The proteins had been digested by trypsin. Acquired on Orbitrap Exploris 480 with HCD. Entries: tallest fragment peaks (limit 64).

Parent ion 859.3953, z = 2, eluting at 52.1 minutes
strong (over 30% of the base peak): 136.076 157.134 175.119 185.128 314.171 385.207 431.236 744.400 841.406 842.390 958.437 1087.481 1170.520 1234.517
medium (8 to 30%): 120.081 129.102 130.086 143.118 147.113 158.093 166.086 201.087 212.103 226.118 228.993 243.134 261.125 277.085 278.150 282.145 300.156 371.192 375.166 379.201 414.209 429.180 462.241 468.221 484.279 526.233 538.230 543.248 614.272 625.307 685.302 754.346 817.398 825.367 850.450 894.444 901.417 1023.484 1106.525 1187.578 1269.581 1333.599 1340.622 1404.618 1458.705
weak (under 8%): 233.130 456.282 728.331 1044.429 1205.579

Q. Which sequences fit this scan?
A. ALEAVM[+15.9949]EGFEVM[+15.9949]TMK (near certain)

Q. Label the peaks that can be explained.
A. 120.081: immonium F, 129.102: y(1)-H2O, 130.086: y(1)-NH3, 147.113: y(1), 157.134: a(2), 185.128: b(2), 261.125: y(2)-NH3, 278.150: y(2), 282.145: int EAV-H2O, 300.156: int EAV, 314.171: b(3), 379.201: y(3), 385.207: b(4), 456.282: a(5), 462.241: y(4)-CH4SO, 484.279: b(5), 526.233: y(4), 625.307: y(5), 754.346: y(6), 894.444: y(8)-CH4SO, 901.417: y(7), 958.437: y(8), 1023.484: y(9)-CH4SO, 1087.481: y(9), 1170.520: y(10)-CH4SO, 1234.517: y(10), 1269.581: y(11)-CH4SO, 1340.622: y(12)-CH4SO, 1404.618: y(12)

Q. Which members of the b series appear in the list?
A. b2, b3, b4 and b5.